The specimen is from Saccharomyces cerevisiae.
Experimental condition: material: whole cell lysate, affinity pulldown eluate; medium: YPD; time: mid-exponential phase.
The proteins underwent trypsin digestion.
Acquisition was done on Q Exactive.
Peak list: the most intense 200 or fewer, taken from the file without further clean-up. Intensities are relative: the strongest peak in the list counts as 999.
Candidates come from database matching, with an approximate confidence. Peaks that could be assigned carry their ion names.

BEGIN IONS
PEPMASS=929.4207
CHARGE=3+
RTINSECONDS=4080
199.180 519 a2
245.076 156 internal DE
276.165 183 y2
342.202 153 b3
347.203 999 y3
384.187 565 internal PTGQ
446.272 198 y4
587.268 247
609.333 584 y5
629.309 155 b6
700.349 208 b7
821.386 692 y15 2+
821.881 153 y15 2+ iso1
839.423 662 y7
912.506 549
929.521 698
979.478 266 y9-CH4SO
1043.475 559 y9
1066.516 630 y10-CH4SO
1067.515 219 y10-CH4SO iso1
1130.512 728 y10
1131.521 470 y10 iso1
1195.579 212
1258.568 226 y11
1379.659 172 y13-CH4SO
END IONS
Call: IIDESAADNSEPTGQQSGM[+15.9949]TEYVATR [very likely, 90%]
Chemical formula: C113H180N32O48S
Monoisotopic mass: 2785.2348 Da
Precursor error: +1.9 ppm
Matched intensity: 83%
Bonds covered: 12 of 25
Taxon: Saccharomyces cerevisiae
Neutral mass: 2785.240 Da
Order taken from the database: I1-D3, E4-A6, D8-E11, P12-Q15, G18-M19, T20-E21, T25-R26